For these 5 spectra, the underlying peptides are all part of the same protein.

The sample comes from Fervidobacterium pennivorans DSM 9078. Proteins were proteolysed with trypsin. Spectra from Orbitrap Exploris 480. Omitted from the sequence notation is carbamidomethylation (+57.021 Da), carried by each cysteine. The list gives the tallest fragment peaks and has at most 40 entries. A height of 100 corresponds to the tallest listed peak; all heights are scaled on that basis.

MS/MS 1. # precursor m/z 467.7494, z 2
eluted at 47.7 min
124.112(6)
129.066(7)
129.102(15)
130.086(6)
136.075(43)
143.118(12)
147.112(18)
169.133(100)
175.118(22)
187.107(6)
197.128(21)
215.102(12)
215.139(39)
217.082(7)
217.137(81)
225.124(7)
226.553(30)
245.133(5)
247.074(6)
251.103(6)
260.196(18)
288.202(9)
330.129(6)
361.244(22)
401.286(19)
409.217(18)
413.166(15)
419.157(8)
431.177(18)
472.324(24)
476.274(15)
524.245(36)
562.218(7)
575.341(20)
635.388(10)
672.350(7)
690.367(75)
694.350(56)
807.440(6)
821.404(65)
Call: IMDVDTLK
Posterior probability: 99%
Assigned peaks:
124.112(6) ?
129.066(7) ?
129.102(15) y1-H2O
130.086(6) y1-NH3
136.075(43) ?
143.118(12) ?
147.112(18) y1
169.133(100) ?
175.118(22) ?
187.107(6) ?
197.128(21) ?
215.102(12) ?
215.139(39) ?
217.082(7) ?
217.137(81) a2
225.124(7) ?
226.553(30) ?
245.133(5) b2
247.074(6) ?
251.103(6) ?
260.196(18) y2
288.202(9) ?
330.129(6) int DVD
361.244(22) y3
401.286(19) ?
409.217(18) ?
413.166(15) ?
419.157(8) ?
431.177(18) int DVDT
472.324(24) ?
476.274(15) y4
524.245(36) ?
562.218(7) ?
575.341(20) y5
635.388(10) ?
672.350(7) y6-H2O
690.367(75) y6
694.350(56) ?
807.440(6) ?
821.404(65) y7
Probable co-eluting peptide: EIGLDAYR (2+), giving y1 175.118, y3 409.217, y4 524.245, y6 694.350, y7 807.440

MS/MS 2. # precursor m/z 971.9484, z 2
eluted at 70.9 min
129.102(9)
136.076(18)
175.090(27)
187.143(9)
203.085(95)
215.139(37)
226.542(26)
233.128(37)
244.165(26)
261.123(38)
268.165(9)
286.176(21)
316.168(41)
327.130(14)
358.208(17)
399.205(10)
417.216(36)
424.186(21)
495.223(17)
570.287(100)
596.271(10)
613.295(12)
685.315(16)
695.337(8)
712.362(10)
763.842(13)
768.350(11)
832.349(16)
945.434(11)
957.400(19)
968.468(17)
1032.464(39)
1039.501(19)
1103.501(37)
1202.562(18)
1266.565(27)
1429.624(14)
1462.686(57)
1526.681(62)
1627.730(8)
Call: MAITPYYASLM(ox)DPDNPK
Posterior probability: 99%
Assigned peaks:
129.102(9) y1-H2O
136.076(18) immonium Y
175.090(27) a2
187.143(9) int IT-CO
203.085(95) b2
215.139(37) int IT
226.542(26) ?
233.128(37) int PY-CO
244.165(26) y2
261.123(38) int PY
268.165(9) int AIT-H2O
286.176(21) int AIT
316.168(41) b3
327.130(14) int PDN
358.208(17) y3
399.205(10) b4-H2O
417.216(36) b4
424.186(21) int PYY
495.223(17) int PYYA
570.287(100) y5
596.271(10) ?
613.295(12) ?
685.315(16) y6
695.337(8) int PYYASL
712.362(10) ?
763.842(13) y13²⁺
768.350(11) y7-CH4SO
832.349(16) y7
945.434(11) y8
957.400(19) ?
968.468(17) y9-CH4SO
1032.464(39) y9
1039.501(19) y10-CH4SO
1103.501(37) y10
1202.562(18) y11-CH4SO
1266.565(27) y11
1429.624(14) y12
1462.686(57) y13-CH4SO
1526.681(62) y13
1627.730(8) y14

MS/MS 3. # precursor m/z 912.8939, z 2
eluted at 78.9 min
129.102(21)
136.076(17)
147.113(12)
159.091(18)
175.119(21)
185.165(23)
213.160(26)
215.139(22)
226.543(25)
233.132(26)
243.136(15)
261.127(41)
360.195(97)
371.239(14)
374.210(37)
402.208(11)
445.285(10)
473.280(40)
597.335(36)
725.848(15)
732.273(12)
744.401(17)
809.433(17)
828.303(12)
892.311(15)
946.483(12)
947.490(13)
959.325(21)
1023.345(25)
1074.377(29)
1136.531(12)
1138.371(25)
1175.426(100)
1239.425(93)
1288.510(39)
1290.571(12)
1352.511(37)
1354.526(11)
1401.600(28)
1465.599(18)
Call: VLM(ox)LITDMCSM(ox)YCR
Posterior probability: 99%
Assigned peaks:
129.102(21) ?
136.076(17) immonium Y
147.113(12) ?
159.091(18) ?
175.119(21) y1
185.165(23) a2
213.160(26) b2
215.139(22) int IT
226.543(25) ?
233.132(26) int LM(ox)-CO
243.136(15) ?
261.127(41) int LM(ox)
360.195(97) b3
371.239(14) ?
374.210(37) int LM(ox)L
402.208(11) ?
445.285(10) a4
473.280(40) b4
597.335(36) ?
725.848(15) ?
732.273(12) ?
744.401(17) ?
809.433(17) ?
828.303(12) ?
892.311(15) y6
946.483(12) ?
947.490(13) ?
959.325(21) ?
1023.345(25) y7
1074.377(29) y8-CH4SO
1136.531(12) ?
1138.371(25) y8
1175.426(100) y9-CH4SO
1239.425(93) y9
1288.510(39) y10-CH4SO
1290.571(12) ?
1352.511(37) y10
1354.526(11) ?
1401.600(28) y11-CH4SO
1465.599(18) y11

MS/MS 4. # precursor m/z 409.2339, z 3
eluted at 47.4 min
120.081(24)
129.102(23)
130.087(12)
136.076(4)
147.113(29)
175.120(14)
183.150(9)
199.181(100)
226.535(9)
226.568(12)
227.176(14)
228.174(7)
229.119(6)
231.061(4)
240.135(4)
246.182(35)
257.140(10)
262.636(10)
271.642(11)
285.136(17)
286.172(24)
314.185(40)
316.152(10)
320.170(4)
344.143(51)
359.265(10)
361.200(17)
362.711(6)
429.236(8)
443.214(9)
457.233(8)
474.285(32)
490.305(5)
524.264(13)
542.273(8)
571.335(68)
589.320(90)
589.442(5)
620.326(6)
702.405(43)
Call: HFKEIPLWR
Posterior probability: 99%
Assigned peaks:
120.081(24) immonium F
129.102(23) ?
130.087(12) ?
136.076(4) ?
147.113(29) ?
175.120(14) y1
183.150(9) ?
199.181(100) ?
226.535(9) ?
226.568(12) ?
227.176(14) ?
228.174(7) ?
229.119(6) ?
231.061(4) ?
240.135(4) ?
246.182(35) ?
257.140(10) a2
262.636(10) b4-H2O²⁺
271.642(11) b4²⁺
285.136(17) b2
286.172(24) y4²⁺
314.185(40) ?
316.152(10) ?
320.170(4) ?
344.143(51) ?
359.265(10) ?
361.200(17) y2
362.711(6) ?
429.236(8) ?
443.214(9) ?
457.233(8) ?
474.285(32) y3
490.305(5) ?
524.264(13) b4-H2O
542.273(8) b4
571.335(68) y4
589.320(90) ?
589.442(5) ?
620.326(6) ?
702.405(43) ?

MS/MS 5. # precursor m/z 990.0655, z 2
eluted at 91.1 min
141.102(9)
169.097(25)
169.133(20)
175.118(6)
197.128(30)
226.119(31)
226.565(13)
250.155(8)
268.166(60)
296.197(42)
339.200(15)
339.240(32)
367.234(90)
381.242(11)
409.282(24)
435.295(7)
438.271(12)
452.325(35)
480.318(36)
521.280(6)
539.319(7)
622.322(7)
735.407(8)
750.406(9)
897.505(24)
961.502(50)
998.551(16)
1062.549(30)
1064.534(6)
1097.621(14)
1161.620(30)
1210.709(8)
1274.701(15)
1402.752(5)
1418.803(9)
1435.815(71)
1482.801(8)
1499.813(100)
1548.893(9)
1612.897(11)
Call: APVVLPQIVTPELTNM(ox)LK
Posterior probability: 99%
Assigned peaks:
141.102(9) a2
169.097(25) b2
169.133(20) int PV-CO
175.118(6) ?
197.128(30) int PV
226.119(31) int PQ
226.565(13) ?
250.155(8) b3-H2O
268.166(60) b3
296.197(42) int PVV
339.200(15) int LPQ
339.240(32) a4
367.234(90) b4
381.242(11) ?
409.282(24) int PVVL
435.295(7) ?
438.271(12) int VLPQ
452.325(35) a5
480.318(36) b5
521.280(6) y4
539.319(7) int PQIVT
622.322(7) y5
735.407(8) y6
750.406(9) y13²⁺
897.505(24) y16-NH3²⁺
961.502(50) y8
998.551(16) y9-CH4SO
1062.549(30) y9
1064.534(6) ?
1097.621(14) y10-CH4SO
1161.620(30) y10
1210.709(8) y11-CH4SO
1274.701(15) y11
1402.752(5) y12
1418.803(9) ?
1435.815(71) y13-CH4SO
1482.801(8) ?
1499.813(100) y13
1548.893(9) y14-CH4SO
1612.897(11) y14

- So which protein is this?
  L-lysine 2,3-aminomutase (Ferpe_0541, H9UAY6).

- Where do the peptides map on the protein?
  HFKEIPLWR (4-12), IMDVDTLK (30-37), MAITPYYASLMDPDNPK (59-75), VLMLITDMCSMYCR (119-132), APVVLPQIVTPELTNMLK (205-222).

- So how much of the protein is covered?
  The protein has 427 residues and they cover 66 of them (15%).